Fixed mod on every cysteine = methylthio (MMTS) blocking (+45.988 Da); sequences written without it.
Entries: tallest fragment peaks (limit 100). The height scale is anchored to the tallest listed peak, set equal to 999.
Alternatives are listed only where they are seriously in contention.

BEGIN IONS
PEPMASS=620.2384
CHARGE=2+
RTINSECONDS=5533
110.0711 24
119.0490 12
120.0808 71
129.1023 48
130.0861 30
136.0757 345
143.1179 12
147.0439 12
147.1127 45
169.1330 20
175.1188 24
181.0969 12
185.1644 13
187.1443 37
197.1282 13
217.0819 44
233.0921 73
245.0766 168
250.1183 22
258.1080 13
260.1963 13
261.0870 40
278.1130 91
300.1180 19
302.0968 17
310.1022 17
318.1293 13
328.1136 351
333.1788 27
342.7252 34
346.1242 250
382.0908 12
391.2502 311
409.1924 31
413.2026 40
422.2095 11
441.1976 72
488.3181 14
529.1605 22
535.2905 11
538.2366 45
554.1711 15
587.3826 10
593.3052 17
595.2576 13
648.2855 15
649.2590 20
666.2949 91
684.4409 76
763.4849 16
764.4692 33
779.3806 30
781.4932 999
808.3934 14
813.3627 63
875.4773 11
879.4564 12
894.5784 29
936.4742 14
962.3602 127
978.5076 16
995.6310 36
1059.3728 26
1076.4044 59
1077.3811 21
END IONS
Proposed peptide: YNCFQECLK
P(correct): 99%
PTMs: only the fixed ones
Matched intensity: 28%
Backbone bonds with an ion: 8 of 8
From protein: Isoleucine--tRNA ligase, cytoplasmic (Iars1, F1LS86)
Organism: Rattus norvegicus
Precursor neutral mass: 1238.462 Da
Assignments: 147.1127 y1; 260.1963 y2; 409.1924 y3; 538.2366 y4; 666.2949 y5; 813.3627 y6; 962.3602 y7; 1076.4044 y8; 278.1130 b2; 129.1023 y1-H2O; 130.0861 y1-NH3; 648.2855 y5-H2O; 1059.3728 y8-NH3; 261.0870 b2-NH3; 250.1183 a2; 554.1711 CFQE internal; 120.0808 immonium F; 136.0757 immonium Y
Probable second peptide in the scan: DETIPPVSLLR, charge 2, m/z 620.35; its peaks: 175.1188 y1; 245.0766 b2; 346.1242 b3; 488.3181 y4; 587.3826 y5; 684.4409 y6; 781.4932 y7; 894.5784 y8

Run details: Taxon: Rattus norvegicus. Digest: trypsin. The mass spectrometer used was Orbitrap Exploris 480, with HCD as the fragmentation method.